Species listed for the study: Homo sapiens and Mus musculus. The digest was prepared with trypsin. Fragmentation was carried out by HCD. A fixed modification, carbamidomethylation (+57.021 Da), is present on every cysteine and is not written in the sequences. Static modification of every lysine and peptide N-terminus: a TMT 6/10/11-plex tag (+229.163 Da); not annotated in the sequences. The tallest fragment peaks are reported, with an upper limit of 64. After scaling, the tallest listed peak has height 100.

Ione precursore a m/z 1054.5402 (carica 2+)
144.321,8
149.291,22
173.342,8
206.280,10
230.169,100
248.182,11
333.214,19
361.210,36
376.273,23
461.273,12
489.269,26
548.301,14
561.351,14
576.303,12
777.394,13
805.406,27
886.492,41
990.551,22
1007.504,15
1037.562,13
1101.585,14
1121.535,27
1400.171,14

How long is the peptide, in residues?
The peptide has 15 residues.

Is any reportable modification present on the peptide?
No, none.

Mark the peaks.
376.273 = y1 | 561.351 = y3 | 886.492 = y6 | 1101.585 = y8 | 361.210 = b1 | 489.269 = b2 | 576.303 = b3 | 805.406 = b5 | 1007.504 = b7 | 1121.535 = b8 | 333.214 = a1 | 461.273 = a2 | 548.301 = a3 | 230.169 = cleaved tag

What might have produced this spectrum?
MQSTQTTNTPNNANK (confidence 0.99)

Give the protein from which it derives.
Terminal nucleotidyltransferase 4B (Tent4b, Q68ED3, Mus musculus), residues 559 to 573.

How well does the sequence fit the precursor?
m/z calculated: 1054.5440. Resulting error: -3.6 ppm.

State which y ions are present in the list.
y1, y3, y6 and y8.

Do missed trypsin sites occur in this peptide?
It has none.